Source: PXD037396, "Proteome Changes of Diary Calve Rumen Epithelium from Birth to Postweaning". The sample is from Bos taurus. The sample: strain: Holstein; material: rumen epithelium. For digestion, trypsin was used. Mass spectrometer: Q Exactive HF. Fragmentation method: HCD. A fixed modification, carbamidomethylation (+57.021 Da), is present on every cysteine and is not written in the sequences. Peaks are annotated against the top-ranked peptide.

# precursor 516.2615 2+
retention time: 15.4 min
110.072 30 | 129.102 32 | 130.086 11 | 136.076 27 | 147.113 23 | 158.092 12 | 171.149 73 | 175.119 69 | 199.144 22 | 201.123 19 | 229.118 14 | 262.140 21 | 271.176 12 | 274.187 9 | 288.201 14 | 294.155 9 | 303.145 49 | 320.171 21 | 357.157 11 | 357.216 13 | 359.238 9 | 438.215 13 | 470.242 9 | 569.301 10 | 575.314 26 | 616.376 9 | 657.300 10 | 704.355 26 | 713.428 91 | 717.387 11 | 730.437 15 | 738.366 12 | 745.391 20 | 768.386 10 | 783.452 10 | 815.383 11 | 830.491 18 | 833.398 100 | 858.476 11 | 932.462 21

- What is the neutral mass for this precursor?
  The neutral mass is 1030.508 Da, from (m/z − 1.00728) × 2.

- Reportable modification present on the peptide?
  Yes. Reportable: deamidation on N8.

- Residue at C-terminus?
  Residue: lysine (K).

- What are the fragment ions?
  129.102: a(2), 110.072: Imm-H, 147.113: y(1), 262.140: y(2), 932.462: y(8), 357.216: y(3)-18, 438.215: y(7)^2, 738.366: y(6), 130.086: y(1)-17, 657.300: b(6), 294.155: b(3)

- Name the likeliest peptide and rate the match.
  VGHFDTLN[+0.9840]K [99%]